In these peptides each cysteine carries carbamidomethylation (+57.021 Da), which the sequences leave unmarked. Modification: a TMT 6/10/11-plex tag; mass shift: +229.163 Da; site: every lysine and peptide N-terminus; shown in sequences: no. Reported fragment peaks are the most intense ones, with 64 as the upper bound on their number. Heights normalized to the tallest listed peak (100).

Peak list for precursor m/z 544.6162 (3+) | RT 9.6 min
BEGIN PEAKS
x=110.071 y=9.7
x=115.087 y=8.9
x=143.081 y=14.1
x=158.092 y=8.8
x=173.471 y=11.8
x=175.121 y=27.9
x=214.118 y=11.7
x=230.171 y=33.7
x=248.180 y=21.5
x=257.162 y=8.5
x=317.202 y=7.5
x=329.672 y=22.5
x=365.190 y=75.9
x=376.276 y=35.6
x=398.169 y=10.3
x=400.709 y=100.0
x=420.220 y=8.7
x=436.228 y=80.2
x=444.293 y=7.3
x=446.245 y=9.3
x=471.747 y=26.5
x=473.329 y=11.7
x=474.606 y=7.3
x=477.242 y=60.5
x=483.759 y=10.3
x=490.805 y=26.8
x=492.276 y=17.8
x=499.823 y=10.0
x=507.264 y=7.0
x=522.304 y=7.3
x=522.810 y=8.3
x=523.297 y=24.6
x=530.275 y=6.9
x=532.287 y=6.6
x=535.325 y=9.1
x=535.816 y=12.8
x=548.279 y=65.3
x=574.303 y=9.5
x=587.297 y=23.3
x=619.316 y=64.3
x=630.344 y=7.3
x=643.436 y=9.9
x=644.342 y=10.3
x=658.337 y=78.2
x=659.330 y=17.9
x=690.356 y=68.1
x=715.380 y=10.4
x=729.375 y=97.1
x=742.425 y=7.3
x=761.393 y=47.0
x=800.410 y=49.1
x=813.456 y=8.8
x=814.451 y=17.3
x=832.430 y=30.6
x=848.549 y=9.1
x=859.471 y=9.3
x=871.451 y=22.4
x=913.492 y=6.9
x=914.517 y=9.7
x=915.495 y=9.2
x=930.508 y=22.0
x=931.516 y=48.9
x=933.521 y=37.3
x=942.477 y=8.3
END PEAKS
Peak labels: 175.121 -> y1 +R, 420.220 -> y4 +TSG, 477.242 -> y5 +G, 548.279 -> y6 +A, 619.316 -> y7 +A, 690.356 -> y8 +A, 761.393 -> y9 +A, 832.430 -> y10 +A, 530.275 -> b4, 587.297 -> b5 +G, 658.337 -> b6 +A, 729.375 -> b7 +A, 800.410 -> b8 +A, 871.451 -> b9 +A, 942.477 -> b10 +A, 158.092 -> y1-NH3, 630.344 -> a6, 115.087 -> int(AA-CO), 143.081 -> int(AA), 214.118 -> int(AAA), 230.171 -> intact tag
Suggested sequence: GEGGGAAAAAAAAGTSGR
ID confidence: 99%
Modifications: only the fixed ones; Formula: C62[13C]4H111N22[15N]O25; Monoisotopic mass: 1630.8226 Da; Precursor neutral mass: 1630.827 Da; Order taken from the database: G1-G4, T15-G17

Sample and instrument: The sample analysed here came from Chlamydomonas reinhardtii. Experimental condition: material: extracellular vesicles from culture medium. Digestion protease: trypsin. Spectra were acquired by HCD fragmentation; the instrument was Orbitrap Fusion.